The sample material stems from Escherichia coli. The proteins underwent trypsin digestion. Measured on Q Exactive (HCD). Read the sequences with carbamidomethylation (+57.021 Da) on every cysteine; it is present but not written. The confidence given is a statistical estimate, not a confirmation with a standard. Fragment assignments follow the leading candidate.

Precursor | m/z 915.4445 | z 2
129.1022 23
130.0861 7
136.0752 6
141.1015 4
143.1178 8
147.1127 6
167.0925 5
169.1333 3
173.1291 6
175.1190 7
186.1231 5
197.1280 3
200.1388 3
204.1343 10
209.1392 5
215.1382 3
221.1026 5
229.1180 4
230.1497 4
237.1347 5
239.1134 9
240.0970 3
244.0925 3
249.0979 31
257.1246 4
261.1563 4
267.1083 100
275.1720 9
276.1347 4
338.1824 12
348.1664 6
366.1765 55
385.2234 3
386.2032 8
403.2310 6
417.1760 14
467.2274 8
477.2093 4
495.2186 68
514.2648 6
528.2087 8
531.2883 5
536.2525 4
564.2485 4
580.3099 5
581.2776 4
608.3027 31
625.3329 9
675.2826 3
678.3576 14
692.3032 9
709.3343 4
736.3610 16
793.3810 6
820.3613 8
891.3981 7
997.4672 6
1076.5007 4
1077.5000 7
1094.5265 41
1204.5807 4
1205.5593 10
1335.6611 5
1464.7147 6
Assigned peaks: 129.1022 y1-H2O; 130.0861 y1-NH3; 147.1127 y1; 186.1231 y2-H2O; 204.1343 y2; 209.1392 int(HV-CO); 229.1180 int(VE); 237.1347 int(HV); 239.1134 a2; 249.0979 b2-H2O; 257.1246 int(QQ); 267.1083 b2; 275.1720 y3; 276.1347 int(FQ); 338.1824 a3; 348.1664 b3-H2O; 366.1765 b3; 386.2032 y4-NH3; 403.2310 y4; 417.1760 int(PGFD); 467.2274 a4; 477.2093 b4-H2O; 495.2186 b4; 514.2648 y5-NH3; 531.2883 y5; 564.2485 int(PGFDF); 580.3099 a5; 608.3027 b5; 678.3576 y6; 692.3032 int(PGFDFQ); 736.3610 b6; 793.3810 y7; 997.4672 y9; 1077.5000 y10-NH3; 1094.5265 y10; 1204.5807 y11-H2O; 1205.5593 y11-NH3; 1335.6611 y12; 1464.7147 y13
First choice: [+42.0106]-SHVELQPGFDFQQAGK - 0.99
Molecular formula: C82H120N22O26; Monoisotopic mass: 1828.8744 Da; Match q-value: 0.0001; Measured neutral mass: 1828.874 Da; Stretches of unproven order: S1-H2, G8-F9